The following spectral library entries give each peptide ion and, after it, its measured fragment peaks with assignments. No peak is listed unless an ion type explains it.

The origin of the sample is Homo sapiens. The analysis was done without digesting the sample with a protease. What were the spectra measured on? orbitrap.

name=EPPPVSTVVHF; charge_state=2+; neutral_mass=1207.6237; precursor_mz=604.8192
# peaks
110.071: 75 = immonium H | 120.081: 18 = immonium F | 166.086: 7 = y1 | 167.118: 5 = internal PP-CO | 169.133: 20 = internal PV-CO
195.113: 7 = internal PP | 197.128: 10 = internal PV | 199.108: 47 = a2 | 209.092: 66 = b2-H2O | 227.103: 11 = b2
237.135: 11 = internal VH | 270.145: 7 = internal VST-H2O | 284.161: 7 = internal PVS | 285.134: 8 = y2-H2O | 288.156: 4 = internal VST
294.181: 20 = internal PPV | 303.145: 73 = y2 | 306.145: 13 = b3-H2O | 324.155: 4 = b3 | 381.213: 7 = internal PPVS
385.208: 9 = internal PVST | 387.224: 6 = internal VSTV | 402.214: 17 = y3 | 482.261: 13 = internal PPVST | 484.276: 16 = internal PVSTV
501.283: 5 = y4 | 581.329: 39 = internal PPVSTV | 583.345: 13 = internal PVSTVV | 602.329: 10 = y5 | 689.361: 31 = y6
788.429: 11 = y7 | 885.481: 63 = y8 | 964.522: 8 = y9-H2O | 982.535: 100 = y9
Confidence: almost certain, 99%

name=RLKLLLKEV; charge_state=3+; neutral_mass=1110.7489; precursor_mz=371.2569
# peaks
112.087: 8 = immonium R-NH3 | 118.086: 20 = y1 | 229.118: 24 = y2-H2O | 270.193: 32 = b2 | 375.224: 40 = y3
381.261: 15 = b3-NH3 | 398.287: 100 = b3 | 483.376: 51 = a4 | 484.313: 21 = internal LLKE | 488.308: 12 = y4
493.361: 58 = b4-H2O | 511.372: 74 = b4 | 596.461: 20 = a5 | 624.453: 22 = b5 | 709.544: 69 = a6
737.539: 27 = b6 | 865.635: 16 = b7 | 976.665: 11 = b8-H2O
Confidence: almost certain, 99%